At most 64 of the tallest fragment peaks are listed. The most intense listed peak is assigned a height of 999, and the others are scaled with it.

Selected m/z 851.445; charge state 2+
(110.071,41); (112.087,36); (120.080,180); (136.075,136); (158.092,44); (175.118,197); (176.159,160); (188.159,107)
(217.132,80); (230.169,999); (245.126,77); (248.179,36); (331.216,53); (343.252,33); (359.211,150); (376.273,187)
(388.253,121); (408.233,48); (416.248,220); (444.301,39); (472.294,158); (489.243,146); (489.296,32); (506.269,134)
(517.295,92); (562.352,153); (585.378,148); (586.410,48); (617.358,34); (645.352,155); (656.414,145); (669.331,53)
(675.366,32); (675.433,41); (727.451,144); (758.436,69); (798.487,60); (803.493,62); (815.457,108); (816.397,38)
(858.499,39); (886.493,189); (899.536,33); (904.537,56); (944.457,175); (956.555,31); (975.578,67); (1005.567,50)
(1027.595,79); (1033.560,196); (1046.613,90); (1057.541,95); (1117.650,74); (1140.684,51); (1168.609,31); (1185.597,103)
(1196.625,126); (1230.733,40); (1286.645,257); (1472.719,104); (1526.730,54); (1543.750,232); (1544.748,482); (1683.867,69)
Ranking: {"(tmt)-WTQLGAFYPFSR": "90%"}
Monoisotopic mass: 1700.8878 Da | Matched intensity: 54% | Backbone bonds with an ion: 9 of 11 | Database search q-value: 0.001 | Species: Nematostella vectensis | Neutral mass: 1700.875 Da | Order not fixed by the main ion series: P9-S11
Peak identities:
230.169  cleaved tag
1286.645  y11
416.248  b1
175.118  y1
1033.560  b7
886.493  b6
120.080  imm(F)
944.457  y8
645.352  b3
489.243  y4-17
136.075  imm(Y)
506.269  y4
1196.625  b8
388.253  a1
815.457  b5
1185.597  y10
1057.541  y9
517.295  b2
245.126  y2-17
758.436  b4
669.331  y5
1005.567  a7
158.092  y1-17
858.499  a6
816.397  y6
112.087  imm(R-17)
617.358  a3
489.296  a2

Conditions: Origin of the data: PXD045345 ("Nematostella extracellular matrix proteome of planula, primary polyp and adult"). The origin of the sample is Nematostella vectensis. Proteolysis: trypsin. Source instrument: Q Exactive.